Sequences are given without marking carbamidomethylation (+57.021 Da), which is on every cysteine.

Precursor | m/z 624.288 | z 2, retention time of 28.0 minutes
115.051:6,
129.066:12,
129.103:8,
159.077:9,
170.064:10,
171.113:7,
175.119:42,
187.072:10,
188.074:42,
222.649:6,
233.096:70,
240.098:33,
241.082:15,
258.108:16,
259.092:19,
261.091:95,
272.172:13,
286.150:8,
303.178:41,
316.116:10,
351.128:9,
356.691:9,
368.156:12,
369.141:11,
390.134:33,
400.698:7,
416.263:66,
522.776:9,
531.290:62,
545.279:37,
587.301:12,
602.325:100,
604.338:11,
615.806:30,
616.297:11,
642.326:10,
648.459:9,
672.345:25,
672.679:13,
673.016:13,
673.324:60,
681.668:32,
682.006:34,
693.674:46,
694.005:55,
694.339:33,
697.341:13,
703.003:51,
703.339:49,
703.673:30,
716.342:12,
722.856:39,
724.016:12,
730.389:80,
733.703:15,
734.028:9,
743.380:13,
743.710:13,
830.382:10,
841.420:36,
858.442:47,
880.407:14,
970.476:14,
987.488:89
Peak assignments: [(602.325, "y5"), (261.091, "b2"), (987.488, "y8"), (730.389, "y6"), (233.096, "a2"), (416.263, "y3"), (531.290, "y4"), (858.442, "y7"), (175.119, "y1"), (303.178, "y2"), (841.420, "y7-NH3"), (240.098, "internal-EQ-H2O"), (390.134, "b3"), (259.092, "internal-Q(+0.98)E"), (258.108, "internal-EQ"), (241.082, "internal-Q(+0.98)E-H2O"), (187.072, "internal-AD"), (159.077, "internal-AD-CO"), (356.691, "y6-H2O 2+"), (286.150, "y2-NH3")]
Peptide candidates:
1. MQ(+0.98)EQQADLQR	firm
Mods: deamidation on Q2
Formula: C49H82N16O20S
Calculated monoisotopic mass: 1246.5612 Da
Matched intensity: 50%
From protein: Dynactin subunit 1 (DCTN1, Q14203)
Location: 265-274
Protein's organism: Homo sapiens
Measured neutral mass: 1246.561 Da
Order not shown by the fragments: M1-Q2

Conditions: This one is from Homo sapiens. The digest was prepared with trypsin. The method of fragmentation was HCD.